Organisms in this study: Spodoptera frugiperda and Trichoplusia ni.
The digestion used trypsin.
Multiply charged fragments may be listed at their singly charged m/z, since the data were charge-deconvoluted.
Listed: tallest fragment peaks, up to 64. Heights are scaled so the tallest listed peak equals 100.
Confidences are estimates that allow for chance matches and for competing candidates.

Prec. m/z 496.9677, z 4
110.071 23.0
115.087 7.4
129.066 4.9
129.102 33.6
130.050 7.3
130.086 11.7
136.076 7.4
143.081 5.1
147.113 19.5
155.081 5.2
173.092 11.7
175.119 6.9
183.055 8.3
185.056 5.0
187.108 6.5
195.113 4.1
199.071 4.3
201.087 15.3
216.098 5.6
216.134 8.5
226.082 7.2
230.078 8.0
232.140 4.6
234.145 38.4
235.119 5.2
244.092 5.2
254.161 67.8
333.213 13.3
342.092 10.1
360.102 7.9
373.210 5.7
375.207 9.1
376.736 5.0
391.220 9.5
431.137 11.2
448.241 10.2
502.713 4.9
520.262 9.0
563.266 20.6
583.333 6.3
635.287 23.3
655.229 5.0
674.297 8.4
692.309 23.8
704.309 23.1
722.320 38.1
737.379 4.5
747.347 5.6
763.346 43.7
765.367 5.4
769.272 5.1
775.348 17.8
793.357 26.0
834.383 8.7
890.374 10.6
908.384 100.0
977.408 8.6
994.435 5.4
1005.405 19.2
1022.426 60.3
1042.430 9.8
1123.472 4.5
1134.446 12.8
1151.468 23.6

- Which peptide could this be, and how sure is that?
  RPHEDSADNEAAEDDVSK, probability 99%

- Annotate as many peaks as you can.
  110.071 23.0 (immonium H)
115.087 7.4 (internal AA-CO)
129.066 4.9 (?)
129.102 33.6 (y1-H2O)
130.050 7.3 (?)
130.086 11.7 (y1-NH3)
136.076 7.4 (?)
143.081 5.1 (internal AA)
147.113 19.5 (y1)
155.081 5.2 (?)
173.092 11.7 (internal EA-CO)
175.119 6.9 (?)
183.055 8.3 (?)
185.056 5.0 (?)
187.108 6.5 (b3-H2O++)
195.113 4.1 (?)
199.071 4.3 (?)
201.087 15.3 (internal EA)
216.098 5.6 (internal NE-CO)
216.134 8.5 (y2-H2O)
226.082 7.2 (internal NE-H2O)
230.078 8.0 (internal DN)
232.140 4.6 (?)
234.145 38.4 (y2)
235.119 5.2 (internal PH)
244.092 5.2 (internal NE)
254.161 67.8 (b2)
333.213 13.3 (y3)
342.092 10.1 (internal EDD-H2O)
360.102 7.9 (internal EDD)
373.210 5.7 (b3-H2O)
375.207 9.1 (?)
376.736 5.0 (?)
391.220 9.5 (b3)
431.137 11.2 (internal AEDD)
448.241 10.2 (y4)
502.713 4.9 (b9-H2O++)
520.262 9.0 (b4)
563.266 20.6 (y5)
583.333 6.3 (?)
635.287 23.3 (b5)
655.229 5.0 (?)
674.297 8.4 (y6-H2O)
692.309 23.8 (y6)
704.309 23.1 (b6-H2O)
722.320 38.1 (b6)
737.379 4.5 (?)
747.347 5.6 (?)
763.346 43.7 (y7)
765.367 5.4 (a7)
769.272 5.1 (?)
775.348 17.8 (b7-H2O)
793.357 26.0 (b7)
834.383 8.7 (y8)
890.374 10.6 (b8-H2O)
908.384 100.0 (b8)
977.408 8.6 (?)
994.435 5.4 (a9)
1005.405 19.2 (b9-NH3)
1022.426 60.3 (b9)
1042.430 9.8 (?)
1123.472 4.5 (a10)
1134.446 12.8 (b10-NH3)
1151.468 23.6 (b10)

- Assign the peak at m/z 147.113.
  mz=147.113; ion=y1; description=the last residue (K), charge 1+

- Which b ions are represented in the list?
  b2, b3, b4, b5, b6, b7, b8, b9 and b10.

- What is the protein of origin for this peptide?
  Ankyrin repeat domain-containing protein 12 isoform X1 (LOC118269165, A0A9R0D4J6, Spodoptera frugiperda), residues 265 to 282 (shared; other genes: 1).